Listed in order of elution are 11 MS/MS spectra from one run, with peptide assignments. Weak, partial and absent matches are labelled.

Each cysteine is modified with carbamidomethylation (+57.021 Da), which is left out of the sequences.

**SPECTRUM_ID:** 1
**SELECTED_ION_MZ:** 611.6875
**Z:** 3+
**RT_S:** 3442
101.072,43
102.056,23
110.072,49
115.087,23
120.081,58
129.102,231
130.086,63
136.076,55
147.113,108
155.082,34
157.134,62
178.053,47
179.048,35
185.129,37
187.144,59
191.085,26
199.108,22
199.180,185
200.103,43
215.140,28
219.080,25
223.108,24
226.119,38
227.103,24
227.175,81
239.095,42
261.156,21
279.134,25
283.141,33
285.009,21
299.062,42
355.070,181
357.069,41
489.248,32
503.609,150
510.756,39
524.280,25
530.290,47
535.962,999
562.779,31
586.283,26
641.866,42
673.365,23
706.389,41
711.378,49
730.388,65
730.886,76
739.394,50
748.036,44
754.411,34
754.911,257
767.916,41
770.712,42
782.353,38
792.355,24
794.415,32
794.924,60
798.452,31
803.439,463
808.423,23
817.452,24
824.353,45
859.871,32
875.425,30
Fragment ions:
  147.113 y1+
  261.156 y2+
  798.452 y7+
  641.866 y12++
  706.389 y13++
  754.911 y14++
  503.609 y14+++
  803.439 y15++
  535.962 y15+++
  227.175 b2+
  129.102 y1-H2O+
  130.086 y1-NH3+
  794.924 y15-NH3++
  199.180 a2+
  101.072 imm(Q)
  102.056 imm(E)
Putative peptide: ILPPEKEGGLPRQVGNK selected as M+1 [good, 90%]
PTMs: none | Theoretical neutral mass: 1831.0316 Da | Share of listed intensity explained: 59% | Bonds covered: 7 of 16

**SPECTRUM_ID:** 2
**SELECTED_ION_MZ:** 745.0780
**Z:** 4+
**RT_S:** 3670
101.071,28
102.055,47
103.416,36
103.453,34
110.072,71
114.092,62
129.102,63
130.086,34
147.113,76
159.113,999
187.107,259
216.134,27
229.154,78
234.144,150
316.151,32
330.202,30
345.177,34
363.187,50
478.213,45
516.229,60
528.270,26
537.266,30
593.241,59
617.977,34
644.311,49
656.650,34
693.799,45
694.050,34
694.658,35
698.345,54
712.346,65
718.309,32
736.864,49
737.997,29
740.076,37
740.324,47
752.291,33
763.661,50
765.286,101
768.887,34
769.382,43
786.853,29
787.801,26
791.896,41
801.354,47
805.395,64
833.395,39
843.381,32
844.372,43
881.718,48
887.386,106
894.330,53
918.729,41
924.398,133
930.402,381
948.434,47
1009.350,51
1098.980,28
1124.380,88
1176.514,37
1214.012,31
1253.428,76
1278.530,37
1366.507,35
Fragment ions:
  147.113 y1+
  234.144 y2+
  363.187 y3+
  478.213 y4+
  593.241 y5+
  765.286 y7+
  894.330 y8+
  1009.350 y9+
  1124.380 y10+
  1253.428 y11+
  1366.507 y12+
  752.291 y13++
  787.801 y14++
  763.661 y20+++
  801.354 y21+++
  844.372 y22+++
  887.386 y23+++
  930.402 y24+++
  187.107 b2+
  316.151 b3+
  736.864 b13++
  805.395 b14++
  537.266 b14+++
  617.977 b16+++
  694.658 b18+++
  129.102 y1-H2O+
  130.086 y1-NH3+
  216.134 y2-H2O+
  345.177 y3-H2O+
  159.113 a2+
  740.076 parent-H2O++++
  740.324 parent-NH3++++
  101.071 imm(Q)
  102.055 imm(E)
  110.072 imm(H)
Putative peptide: SVEEELHQRGHVAHLEDDEGDDDESK selected as M+2 [firm, 99%]
PTMs: none | Theoretical neutral mass: 2974.2813 Da | Share of listed intensity explained: 72% | Bonds covered: 18 of 25

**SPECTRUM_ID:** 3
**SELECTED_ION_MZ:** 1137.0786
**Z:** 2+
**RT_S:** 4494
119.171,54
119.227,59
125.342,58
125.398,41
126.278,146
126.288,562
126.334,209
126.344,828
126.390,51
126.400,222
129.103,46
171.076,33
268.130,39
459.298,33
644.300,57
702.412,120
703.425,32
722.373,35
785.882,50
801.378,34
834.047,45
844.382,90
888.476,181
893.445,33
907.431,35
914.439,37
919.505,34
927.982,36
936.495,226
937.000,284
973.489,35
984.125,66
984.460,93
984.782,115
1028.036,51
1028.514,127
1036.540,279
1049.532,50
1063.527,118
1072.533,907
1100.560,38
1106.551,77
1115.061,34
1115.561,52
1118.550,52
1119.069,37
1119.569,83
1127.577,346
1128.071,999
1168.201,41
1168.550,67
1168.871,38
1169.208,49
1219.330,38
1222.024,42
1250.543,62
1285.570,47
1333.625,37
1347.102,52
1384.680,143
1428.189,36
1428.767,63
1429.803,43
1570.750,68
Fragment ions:
  459.298 y4+
  702.412 y7+
  888.476 y9+
  1428.767 y14+
  936.495 y18++
  1036.540 y20++
  644.300 b6+
  844.382 b8+
  1384.680 b13+
  1570.750 b15+
  785.882 b15++
  907.431 b18++
  1063.527 b21++
  129.103 y1-H2O+
  927.982 y18-NH3++
  1028.036 y20-NH3++
  1127.577 parent-H2O++
  1128.071 parent-NH3++
  937.000 y18++ iso1
Putative peptide: AEAESRAEAARIEGEGSVLQAK selected as M+1 [good, 90%]
PTMs: none | Theoretical neutral mass: 2271.1455 Da | Share of listed intensity explained: 40% | Bonds covered: 8 of 21

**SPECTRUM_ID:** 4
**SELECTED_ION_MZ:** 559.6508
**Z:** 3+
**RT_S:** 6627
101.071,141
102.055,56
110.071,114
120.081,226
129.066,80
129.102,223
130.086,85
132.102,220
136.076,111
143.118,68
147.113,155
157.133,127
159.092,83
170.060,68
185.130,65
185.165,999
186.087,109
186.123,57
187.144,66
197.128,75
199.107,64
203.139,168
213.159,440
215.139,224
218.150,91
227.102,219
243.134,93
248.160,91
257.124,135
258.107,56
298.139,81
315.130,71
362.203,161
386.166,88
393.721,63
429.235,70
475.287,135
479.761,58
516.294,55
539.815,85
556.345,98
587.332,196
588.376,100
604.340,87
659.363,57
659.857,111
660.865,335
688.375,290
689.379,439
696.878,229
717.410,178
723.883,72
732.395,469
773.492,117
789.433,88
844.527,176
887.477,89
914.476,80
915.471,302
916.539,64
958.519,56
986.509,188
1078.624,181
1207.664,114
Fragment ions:
  147.113 y1+
  218.150 y2+
  475.287 y4+
  587.332 y11++
  660.865 y12++
  717.410 y13++
  243.134 b2+
  129.102 y1-H2O+
  130.086 y1-NH3+
  102.055 a1+
  215.139 a2+
  120.081 imm(F)
Putative peptide: ELIFSARVLDGKEAK selected as M+1 [firm, 99%]
PTMs: none | Theoretical neutral mass: 1674.9305 Da | Share of listed intensity explained: 21% | Bonds covered: 6 of 14

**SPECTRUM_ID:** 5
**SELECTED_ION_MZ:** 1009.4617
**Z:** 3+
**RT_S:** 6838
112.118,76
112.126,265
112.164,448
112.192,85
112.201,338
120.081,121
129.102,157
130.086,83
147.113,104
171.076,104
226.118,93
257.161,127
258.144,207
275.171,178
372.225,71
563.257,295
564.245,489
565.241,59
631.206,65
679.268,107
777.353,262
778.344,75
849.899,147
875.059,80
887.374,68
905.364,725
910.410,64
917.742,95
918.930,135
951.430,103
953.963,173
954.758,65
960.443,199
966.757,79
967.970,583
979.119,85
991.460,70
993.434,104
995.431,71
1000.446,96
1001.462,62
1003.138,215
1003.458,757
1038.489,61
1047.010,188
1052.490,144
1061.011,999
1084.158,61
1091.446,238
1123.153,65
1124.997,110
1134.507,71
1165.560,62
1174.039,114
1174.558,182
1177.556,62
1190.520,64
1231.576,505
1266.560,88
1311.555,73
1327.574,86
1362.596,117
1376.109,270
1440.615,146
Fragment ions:
  147.113 y1+
  275.171 y2+
  564.245 y4+
  679.268 y5+
  905.364 y7+
  1091.446 y8+
  1190.520 y9+
  1327.574 y10+
  563.257 b4+
  777.353 b6+
  993.434 b8+
  967.970 b16++
  1061.011 b17++
  1231.576 b20++
  1376.109 b22++
  129.102 y1-H2O+
  130.086 y1-NH3+
  257.161 y2-H2O+
  258.144 y2-NH3+
  1052.490 b17-NH3++
  1003.458 parent-NH3+++
  631.206 internal-PEDCE
  120.081 imm(F)
Putative peptide: RYQDVDSETFISTRHVWPEDCEQK selected as M+1 [good, 90%]
PTMs: only the fixed ones | Theoretical neutral mass: 3024.3672 Da | Share of listed intensity explained: 58% | Bonds covered: 11 of 23

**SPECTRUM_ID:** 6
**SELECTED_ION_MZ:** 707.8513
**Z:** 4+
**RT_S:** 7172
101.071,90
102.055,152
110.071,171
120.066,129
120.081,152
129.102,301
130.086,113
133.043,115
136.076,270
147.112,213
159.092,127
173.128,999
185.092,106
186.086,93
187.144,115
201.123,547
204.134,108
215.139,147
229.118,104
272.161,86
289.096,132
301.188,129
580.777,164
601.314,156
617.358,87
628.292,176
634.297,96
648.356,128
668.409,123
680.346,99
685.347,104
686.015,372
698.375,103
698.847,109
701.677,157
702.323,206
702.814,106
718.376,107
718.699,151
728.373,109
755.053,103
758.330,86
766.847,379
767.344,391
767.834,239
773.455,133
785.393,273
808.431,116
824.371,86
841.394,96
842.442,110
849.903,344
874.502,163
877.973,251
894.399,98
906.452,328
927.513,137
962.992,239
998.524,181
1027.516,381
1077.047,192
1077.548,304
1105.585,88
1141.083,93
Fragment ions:
  147.112 y1+
  648.356 y11++
  728.373 y12++
  785.393 y13++
  849.903 y14++
  906.452 y15++
  962.992 y16++
  1027.516 y17++
  685.347 y17+++
  1077.047 y18++
  718.376 y18+++
  1141.083 y19++
  201.123 b2+
  272.161 b3+
  129.102 y1-H2O+
  130.086 y1-NH3+
  841.394 y14-NH3++
  173.128 a2+
  101.071 imm(Q)
  102.055 imm(E)
  110.071 imm(H)
  133.043 imm(C(cam))
  1077.548 y18++ iso1
Putative peptide: SIANCQVELLENCGHSVVMERPRK selected as M+2 [firm, 98%]
PTMs: only the fixed ones | Theoretical neutral mass: 2825.3735 Da | Share of listed intensity explained: 47% | Bonds covered: 12 of 23

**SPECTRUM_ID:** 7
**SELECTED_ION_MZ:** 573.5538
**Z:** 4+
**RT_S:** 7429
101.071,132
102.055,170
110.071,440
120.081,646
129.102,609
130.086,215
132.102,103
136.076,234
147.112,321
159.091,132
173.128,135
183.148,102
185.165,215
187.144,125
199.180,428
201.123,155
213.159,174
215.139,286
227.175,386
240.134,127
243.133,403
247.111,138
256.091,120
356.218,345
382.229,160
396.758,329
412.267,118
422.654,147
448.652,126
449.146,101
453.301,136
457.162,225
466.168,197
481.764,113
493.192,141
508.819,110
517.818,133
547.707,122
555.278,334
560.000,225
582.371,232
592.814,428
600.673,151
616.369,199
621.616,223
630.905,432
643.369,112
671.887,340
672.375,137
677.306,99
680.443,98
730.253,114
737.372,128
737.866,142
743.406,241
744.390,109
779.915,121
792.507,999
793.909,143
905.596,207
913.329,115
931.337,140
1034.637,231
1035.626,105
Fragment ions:
  147.112 y1+
  412.267 y3+
  582.371 y5+
  792.507 y7+
  396.758 y7++
  905.596 y8+
  453.301 y8++
  1034.637 y9+
  517.818 y9++
  630.905 y11++
  680.443 y12++
  730.253 b7+
  422.654 b8++
  931.337 b9+
  466.168 b9++
  129.102 y1-H2O+
  130.086 y1-NH3+
  508.819 y9-H2O++
  256.091 b5-H2O++
  913.329 b9-H2O+
  457.162 b9-H2O++
  356.218 internal-LLE
  102.055 imm(E)
  110.071 imm(H)
Putative peptide: SSHCGSNNSVLLELPIGLHKK selected as M+1 [firm, 99%]
PTMs: only the fixed ones | Theoretical neutral mass: 2289.1899 Da | Share of listed intensity explained: 44% | Bonds covered: 10 of 20

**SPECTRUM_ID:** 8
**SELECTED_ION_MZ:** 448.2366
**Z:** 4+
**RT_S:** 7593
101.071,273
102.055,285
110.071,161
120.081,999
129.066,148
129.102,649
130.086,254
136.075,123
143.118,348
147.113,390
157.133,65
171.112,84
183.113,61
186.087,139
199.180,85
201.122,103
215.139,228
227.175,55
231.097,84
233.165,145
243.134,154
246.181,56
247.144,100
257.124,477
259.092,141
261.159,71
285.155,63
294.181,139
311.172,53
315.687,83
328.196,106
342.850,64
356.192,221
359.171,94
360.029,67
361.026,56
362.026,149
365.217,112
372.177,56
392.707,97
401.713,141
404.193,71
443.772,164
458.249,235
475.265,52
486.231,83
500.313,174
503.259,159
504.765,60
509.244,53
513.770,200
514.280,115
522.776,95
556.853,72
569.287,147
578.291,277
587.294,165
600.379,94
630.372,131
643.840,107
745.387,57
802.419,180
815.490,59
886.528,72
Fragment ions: none made
Putative peptide: unidentified

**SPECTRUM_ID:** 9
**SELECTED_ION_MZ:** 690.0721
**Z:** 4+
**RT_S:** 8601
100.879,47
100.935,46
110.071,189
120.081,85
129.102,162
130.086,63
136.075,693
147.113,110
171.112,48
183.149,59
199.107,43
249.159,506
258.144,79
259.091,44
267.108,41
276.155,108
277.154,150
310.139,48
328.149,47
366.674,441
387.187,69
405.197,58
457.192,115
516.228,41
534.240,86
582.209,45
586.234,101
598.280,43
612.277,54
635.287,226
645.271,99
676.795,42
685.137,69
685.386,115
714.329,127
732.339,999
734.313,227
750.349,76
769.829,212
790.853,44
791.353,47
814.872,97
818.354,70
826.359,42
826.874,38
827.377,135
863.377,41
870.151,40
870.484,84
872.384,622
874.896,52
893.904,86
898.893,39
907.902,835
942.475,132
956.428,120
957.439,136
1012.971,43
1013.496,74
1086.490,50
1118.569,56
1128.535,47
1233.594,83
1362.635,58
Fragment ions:
  147.113 y1+
  276.155 y2+
  405.197 y3+
  534.240 y4+
  635.287 y5+
  732.339 y6+
  366.674 y6++
  942.475 y8+
  1128.535 y10+
  827.377 y20+++
  277.154 b2+
  1118.569 b8+
  1233.594 b9+
  1362.635 b10+
  750.349 b11++
  814.872 b12++
  872.384 b13++
  907.902 b14++
  956.428 b15++
  1012.971 b16++
  129.102 y1-H2O+
  130.086 y1-NH3+
  258.144 y2-H2O+
  387.187 y3-H2O+
  516.228 y4-H2O+
  714.329 y6-H2O+
  863.377 b13-H2O++
  898.893 b14-H2O++
  249.159 a2+
  171.112 internal-PT-CO
  199.107 internal-PT
  259.091 internal-EE
  267.108 internal-EH
  310.139 internal-PTE-H2O
  328.149 internal-PTE
  457.192 internal-PTEE
  586.234 internal-PTEEE
  110.071 imm(H)
  120.081 imm(F)
  136.075 imm(Y)
Putative peptide: YLFYRFLDDEHEDAPLPTEEEK selected as M+1 [firm, 99%]
PTMs: none | Theoretical neutral mass: 2755.2653 Da | Share of listed intensity explained: 79% | Bonds covered: 15 of 21

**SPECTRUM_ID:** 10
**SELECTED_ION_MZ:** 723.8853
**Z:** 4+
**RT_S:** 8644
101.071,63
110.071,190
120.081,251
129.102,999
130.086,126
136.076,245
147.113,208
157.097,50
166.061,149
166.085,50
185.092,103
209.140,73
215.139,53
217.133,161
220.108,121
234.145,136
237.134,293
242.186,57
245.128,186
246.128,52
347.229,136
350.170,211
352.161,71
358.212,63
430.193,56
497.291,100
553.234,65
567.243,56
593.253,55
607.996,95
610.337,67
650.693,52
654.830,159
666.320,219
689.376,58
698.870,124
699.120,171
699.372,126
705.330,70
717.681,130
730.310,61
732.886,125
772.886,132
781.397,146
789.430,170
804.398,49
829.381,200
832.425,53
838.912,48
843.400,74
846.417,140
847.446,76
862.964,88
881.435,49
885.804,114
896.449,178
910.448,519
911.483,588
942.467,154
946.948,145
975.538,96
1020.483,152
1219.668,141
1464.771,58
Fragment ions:
  147.113 y1+
  234.145 y2+
  347.229 y3+
  497.291 y8++
  1219.668 y10+
  610.337 y10++
  689.376 y12++
  1464.771 y13+
  732.886 y13++
  789.430 y14++
  862.964 y15++
  911.483 y16++
  607.996 y16+++
  975.538 y17++
  650.693 y17+++
  885.804 y23+++
  698.870 y24++++
  237.134 b2+
  352.161 b3+
  553.234 b5+
  666.320 b6+
  829.381 b7+
  942.467 b8+
  129.102 y1-H2O+
  130.086 y1-NH3+
  209.140 a2+
  217.133 internal-PF-CO
  242.186 internal-IK
  245.128 internal-PF
  358.212 internal-PFL
  430.193 internal-DSNI
  110.071 imm(H)
  120.081 imm(F)
  136.076 imm(Y)
  699.120 y24++++ iso1
  699.372 y24++++ iso2
Putative peptide: VHDSNIYIKPFLSSAPEVRIYDLSK selected as M+1 [firm, 99%]
PTMs: none | Theoretical neutral mass: 2890.5229 Da | Share of listed intensity explained: 66% | Bonds covered: 17 of 24

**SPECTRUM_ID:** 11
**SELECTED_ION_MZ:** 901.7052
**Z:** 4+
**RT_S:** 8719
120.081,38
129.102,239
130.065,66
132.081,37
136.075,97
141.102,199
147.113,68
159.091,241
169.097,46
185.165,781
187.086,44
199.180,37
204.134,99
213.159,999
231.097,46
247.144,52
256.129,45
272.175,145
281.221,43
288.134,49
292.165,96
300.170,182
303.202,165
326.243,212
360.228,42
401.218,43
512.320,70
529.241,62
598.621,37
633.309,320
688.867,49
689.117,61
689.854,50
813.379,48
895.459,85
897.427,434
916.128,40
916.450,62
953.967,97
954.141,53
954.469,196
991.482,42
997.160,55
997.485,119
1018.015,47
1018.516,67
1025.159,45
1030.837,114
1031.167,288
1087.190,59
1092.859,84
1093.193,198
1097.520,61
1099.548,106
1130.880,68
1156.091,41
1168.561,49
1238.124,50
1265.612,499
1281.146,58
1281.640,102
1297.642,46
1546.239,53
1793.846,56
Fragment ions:
  147.113 y1+
  204.134 y2+
  303.202 y3+
  895.459 y8+
  1097.520 y10+
  1168.561 y11+
  1265.612 y12+
  633.309 y12++
  689.854 y13++
  813.379 y15++
  1793.846 y17+
  897.427 y17++
  598.621 y17+++
  953.967 y18++
  1018.015 y19++
  1099.548 y20++
  1156.091 y21++
  1281.146 y23++
  916.128 y25+++
  954.141 y26+++
  1030.837 y28+++
  1092.859 y29+++
  213.159 b2+
  326.243 b3+
  512.320 b4+
  129.102 y1-H2O+
  185.165 a2+
  141.102 internal-PA-CO
  169.097 internal-PA
  231.097 internal-TE
  256.129 internal-PAS
  272.175 internal-IW-CO
  288.134 internal-WT
  292.165 internal-YK
  300.170 internal-IW
  401.218 internal-IWT
  529.241 internal-PASCL
  120.081 imm(F)
  136.075 imm(Y)
  159.091 imm(W)
  954.469 y26+++ iso1
  1018.516 y19++ iso1
  1031.167 y28+++ iso1
  1093.193 y29+++ iso1
  1281.640 y23++ iso1
Putative peptide: VIIWTENGQSYIYKLPASCLPASDSFRSDVGK selected as M+2 [tentative, 55%]; alternatively VIIWTEN[Deamidated]GQSYIYKLPASCLPASDSFRSDVGK selected as M+1 [tentative, 40%]
Either deamidation, or the instrument picked a heavier isotope.

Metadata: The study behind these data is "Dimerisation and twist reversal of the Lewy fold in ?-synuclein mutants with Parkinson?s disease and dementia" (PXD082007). Taxon: Homo sapiens. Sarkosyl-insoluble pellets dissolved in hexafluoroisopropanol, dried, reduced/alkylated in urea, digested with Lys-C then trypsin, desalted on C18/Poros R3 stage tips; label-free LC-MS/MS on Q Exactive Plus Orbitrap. The sample: material: brain; extract: sarkosyl-insoluble fraction; method: label-free LC-MS/MS, Q Exactive Plus. Proteolysis: trypsin. Fragmentation type: HCD.